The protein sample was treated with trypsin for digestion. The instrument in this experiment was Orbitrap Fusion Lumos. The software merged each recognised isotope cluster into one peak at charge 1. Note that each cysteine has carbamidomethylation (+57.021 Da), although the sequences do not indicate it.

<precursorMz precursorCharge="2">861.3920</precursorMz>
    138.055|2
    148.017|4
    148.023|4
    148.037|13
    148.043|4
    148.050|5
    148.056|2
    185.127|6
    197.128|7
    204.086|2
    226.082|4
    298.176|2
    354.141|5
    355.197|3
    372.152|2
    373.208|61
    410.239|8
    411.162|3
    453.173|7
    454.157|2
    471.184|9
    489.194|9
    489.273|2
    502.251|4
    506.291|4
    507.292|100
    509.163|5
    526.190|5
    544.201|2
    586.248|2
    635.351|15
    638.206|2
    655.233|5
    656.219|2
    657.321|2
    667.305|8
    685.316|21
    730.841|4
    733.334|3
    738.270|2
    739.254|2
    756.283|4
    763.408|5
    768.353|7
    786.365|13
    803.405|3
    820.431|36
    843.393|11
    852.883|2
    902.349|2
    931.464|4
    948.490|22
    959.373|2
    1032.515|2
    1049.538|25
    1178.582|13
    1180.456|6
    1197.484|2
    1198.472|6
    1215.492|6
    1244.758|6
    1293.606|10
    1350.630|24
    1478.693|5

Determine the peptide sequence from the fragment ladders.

Precursor neutral mass is 1720.769 Da (m/z 861.3920, charge state 2+).

With water plus a proton (19.018) as the starting point, the y ladder from the C-terminus reads:
y1 185.127: +166.109 = R(+10.01)
y3 410.239: +225.112 = a gap, perhaps P + Q
y4 507.292: +97.053 = P
y5 635.351: +128.059 = Q
y6 763.408: +128.057 = Q
y7 820.431: +57.023 = G
y8 948.490: +128.059 = Q
y9 1049.538: +101.048 = T
y10 1178.582: +129.044 = E
y11 1293.606: +115.024 = D
y12 1350.630: +57.024 = G
y13 1478.693: +128.063 = Q
From the last y ion to the intact peptide (MH+): 243.08 = a gap, perhaps D + Q, or E + N, or G + W

Here is the b series, read from the N-terminus and starting from a proton (1.007):
b? 372.152: +371.145 = an unresolved gap
b? 544.201: +172.049 = a gap, perhaps D + G
b? 902.349: +358.148 = an unresolved gap
b? 959.373: +57.024 = G
b? 1215.492: +256.119 = tentatively Q + Q

That gives [gap 243.08]QGDETQGQQP[gap 225.112]R[+10.0083]; these steps do not settle the rest.

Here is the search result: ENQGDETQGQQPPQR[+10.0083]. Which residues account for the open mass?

243.08 = EN (calculated 243.086)
225.112 = PQ (calculated 225.111)
Calculated mass 1720.764 Da; observed 1720.769 Da.

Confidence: secure
Marked peaks:
- y1, 185.127
- b2-H2O, 226.082
- b3-H2O, 354.141
- b3, 372.152
- y3, 410.239
- b4-H2O, 411.162
- y4, 507.292
- b5-H2O, 526.190
- b5, 544.201
- y5, 635.351
- b6-H2O, 655.233
- b6-NH3, 656.219
- y12-NH3++, 667.305
- y13-H2O++, 730.841
- b7-H2O, 756.283
- y6, 763.408
- y7-NH3, 803.405
- y7, 820.431
- precursor-NH3++, 852.883
- b8, 902.349
- y8-NH3, 931.464
- y8, 948.490
- b9, 959.373
- y9-NH3, 1032.515
- y9, 1049.538
- y10, 1178.582
- b11-H2O, 1197.484
- b11-NH3, 1198.472
- b11, 1215.492
- y11, 1293.606
- y12, 1350.630
- y13, 1478.693